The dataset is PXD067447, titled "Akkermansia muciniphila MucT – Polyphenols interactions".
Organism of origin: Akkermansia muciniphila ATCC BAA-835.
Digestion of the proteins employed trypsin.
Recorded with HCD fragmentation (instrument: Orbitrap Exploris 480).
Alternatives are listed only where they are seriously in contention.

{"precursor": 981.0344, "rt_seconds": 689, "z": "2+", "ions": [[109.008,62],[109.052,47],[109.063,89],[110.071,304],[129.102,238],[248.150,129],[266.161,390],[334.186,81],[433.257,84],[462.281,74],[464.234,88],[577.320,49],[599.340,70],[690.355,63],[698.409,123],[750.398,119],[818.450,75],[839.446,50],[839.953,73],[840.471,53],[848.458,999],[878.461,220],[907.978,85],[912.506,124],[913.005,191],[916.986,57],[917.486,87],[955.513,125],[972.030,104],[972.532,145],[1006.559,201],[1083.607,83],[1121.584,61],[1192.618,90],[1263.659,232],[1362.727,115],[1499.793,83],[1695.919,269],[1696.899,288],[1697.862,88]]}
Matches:
  HKPVHVAADKPGFLSTEK, 0.99
Modifications: none | Theoretical neutral mass: 1960.0530 Da | Error: +0.6 ppm | Cleavages seen: 12 of 17 | Source protein: PEGA domain-containing protein (Amuc_1752, B2UML4) | Location: 59-76 | Species: Akkermansia muciniphila | Order not fixed by the main ion series: P3-V4, P11-F13, S15-E17
Explained peaks: 464.234 y4 | 577.320 y5 | 878.461 y8 | 1006.559 y9 | 1121.584 y10 | 1192.618 y11 | 1263.659 y12 | 1362.727 y13 | 1499.793 y14 | 750.398 y14++ | 1695.919 y16 | 848.458 y16++ | 912.506 y17++ | 266.161 b2 | 462.281 b4 | 599.340 b5 | 698.409 b6 | 955.513 b9 | 1083.607 b10 | 907.978 b17++ | 129.102 y1-H2O | 839.446 y16-H2O++ | 839.953 y16-NH3++ | 248.150 b2-H2O | 972.030 precursor-H2O++ | 972.532 precursor-NH3++ | 334.186 internal PVH | 433.257 internal PVHV | 110.071 H immonium | 913.005 y17++ isotope